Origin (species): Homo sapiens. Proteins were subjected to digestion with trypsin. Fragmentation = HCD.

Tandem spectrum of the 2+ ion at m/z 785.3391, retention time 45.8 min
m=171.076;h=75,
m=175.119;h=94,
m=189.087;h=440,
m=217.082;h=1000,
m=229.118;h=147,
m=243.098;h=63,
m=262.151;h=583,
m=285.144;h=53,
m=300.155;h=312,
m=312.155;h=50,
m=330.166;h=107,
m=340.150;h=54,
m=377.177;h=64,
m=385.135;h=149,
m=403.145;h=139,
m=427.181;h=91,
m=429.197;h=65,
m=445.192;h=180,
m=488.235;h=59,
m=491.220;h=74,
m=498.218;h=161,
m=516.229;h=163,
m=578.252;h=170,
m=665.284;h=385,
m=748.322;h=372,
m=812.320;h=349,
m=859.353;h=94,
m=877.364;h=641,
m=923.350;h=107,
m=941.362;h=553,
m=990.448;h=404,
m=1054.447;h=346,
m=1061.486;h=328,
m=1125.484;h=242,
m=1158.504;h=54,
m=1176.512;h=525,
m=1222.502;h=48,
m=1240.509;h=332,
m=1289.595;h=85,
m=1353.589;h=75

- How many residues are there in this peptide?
  It contains 14 residues.

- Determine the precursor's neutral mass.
  By the relation M = (m/z − 1.00728) × 2, M is 1568.664 Da.

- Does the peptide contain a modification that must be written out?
  Yes. Reportable: oxidation on M8.

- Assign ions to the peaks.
  y1 +R (175.119) | y2 +S (262.151) | y3 +D (377.177) | y4 +N (491.220) | y5 +S (578.252) | y6 +S (665.284) | y7 +M[Oxidation] (812.320) | y8 +E (941.362) | y9 +L (1054.447) | y10 +A (1125.484) | y11 +D (1240.509) | y12 +I (1353.589) | b2 +SE (217.082) | b3 +I (330.166) | b4 +D (445.192) | b5 +A (516.229) | y7-CH4SO (748.322) | y8-CH4SO (877.364) | y8-H2O (923.350) | y9-CH4SO (990.448) | y10-CH4SO (1061.486) | y11-CH4SO (1176.512) | y11-H2O (1222.502) | y12-CH4SO (1289.595) | b3-H2O (312.155) | b4-H2O (427.181) | b5-H2O (498.218) | a2 (189.087) | a5 (488.235) | internal ID (229.118) | internal IDA (300.155) | internal EIDA (429.197)

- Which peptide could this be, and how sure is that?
  SEIDALEM[Oxidation]SSNDSR
Certainty: 99%